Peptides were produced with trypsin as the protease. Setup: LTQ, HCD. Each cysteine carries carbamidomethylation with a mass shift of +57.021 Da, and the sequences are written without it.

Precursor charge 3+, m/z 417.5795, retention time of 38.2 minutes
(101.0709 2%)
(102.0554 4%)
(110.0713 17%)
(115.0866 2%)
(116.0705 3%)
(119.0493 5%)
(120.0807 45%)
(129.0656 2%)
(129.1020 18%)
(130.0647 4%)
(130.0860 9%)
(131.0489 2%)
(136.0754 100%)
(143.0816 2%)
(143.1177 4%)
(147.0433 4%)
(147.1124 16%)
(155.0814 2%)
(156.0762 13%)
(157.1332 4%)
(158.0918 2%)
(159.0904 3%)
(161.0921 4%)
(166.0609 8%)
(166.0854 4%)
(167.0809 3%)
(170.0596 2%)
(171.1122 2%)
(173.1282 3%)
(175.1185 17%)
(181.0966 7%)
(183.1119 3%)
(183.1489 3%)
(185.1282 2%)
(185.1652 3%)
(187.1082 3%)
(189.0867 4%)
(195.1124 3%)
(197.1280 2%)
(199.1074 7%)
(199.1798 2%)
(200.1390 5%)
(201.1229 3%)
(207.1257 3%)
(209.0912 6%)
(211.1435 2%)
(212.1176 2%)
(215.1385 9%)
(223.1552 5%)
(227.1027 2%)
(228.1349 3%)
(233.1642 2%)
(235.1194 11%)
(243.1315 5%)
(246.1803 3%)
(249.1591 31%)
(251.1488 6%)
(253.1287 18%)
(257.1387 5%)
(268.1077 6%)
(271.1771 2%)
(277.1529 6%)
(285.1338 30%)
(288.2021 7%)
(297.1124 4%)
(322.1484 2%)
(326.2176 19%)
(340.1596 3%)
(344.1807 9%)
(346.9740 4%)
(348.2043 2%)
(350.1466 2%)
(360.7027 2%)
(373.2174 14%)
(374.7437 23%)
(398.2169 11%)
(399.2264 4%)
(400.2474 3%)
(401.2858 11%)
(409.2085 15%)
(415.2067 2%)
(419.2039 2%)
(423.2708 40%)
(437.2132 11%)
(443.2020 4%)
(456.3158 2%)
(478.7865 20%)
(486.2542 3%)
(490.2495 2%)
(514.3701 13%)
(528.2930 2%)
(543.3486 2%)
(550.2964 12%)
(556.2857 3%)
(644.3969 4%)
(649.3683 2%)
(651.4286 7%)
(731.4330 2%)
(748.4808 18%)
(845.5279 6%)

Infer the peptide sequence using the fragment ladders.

Given a precursor m/z of 417.5795 and a charge of 3+, the neutral mass equals 1249.717 Da.

Stepping through the y ions from the C-terminus, beginning from water plus a proton (19.018):
y1 175.1185: +156.1007 = R
y2 288.2021: +113.0836 = L/I
y3 401.2858: +113.0837 = L/I
y4 514.3701: +113.0843 = L/I
y5 651.4286: +137.0585 = H
y6 748.4808: +97.0522 = P
y7 845.5279: +97.0471 = P
The gap from the last y ion to the whole peptide (MH+) is 405.20, which corresponds to a stretch of undetermined residues

From these steps alone: <gap 405.20>PPHLLLR. Any L could be I.

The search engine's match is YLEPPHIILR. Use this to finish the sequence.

- YLE: calculated 405.190, observed 405.20
Its calculated mass is 1249.718 Da, and the precursor gives 1249.717.

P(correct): 99%
Fragment matches: [(102.06, "imm E"), (110.07, "imm H"), (136.08, "imm Y"), (158.09, "y(1)-NH3"), (175.12, "y(1)"), (195.11, "internal-PP"), (199.11, "internal-EP-CO"), (209.09, "internal-EP-H2O"), (215.14, "internal-LE-CO"), (223.16, "internal-HI-CO"), (227.10, "internal-EP"), (235.12, "internal-PH"), (243.13, "internal-LE"), (249.16, "a(2)"), (251.15, "internal-HI"), (271.18, "y(2)-NH3"), (277.15, "b(2)"), (288.20, "y(2)"), (326.22, "y(5) 2+"), (348.20, "internal-PHI"), (374.74, "y(6) 2+"), (401.29, "y(3)"), (423.27, "y(7) 2+"), (478.79, "y(8)-H2O 2+"), (514.37, "y(4)"), (651.43, "y(5)"), (748.48, "y(6)"), (845.53, "y(7)")]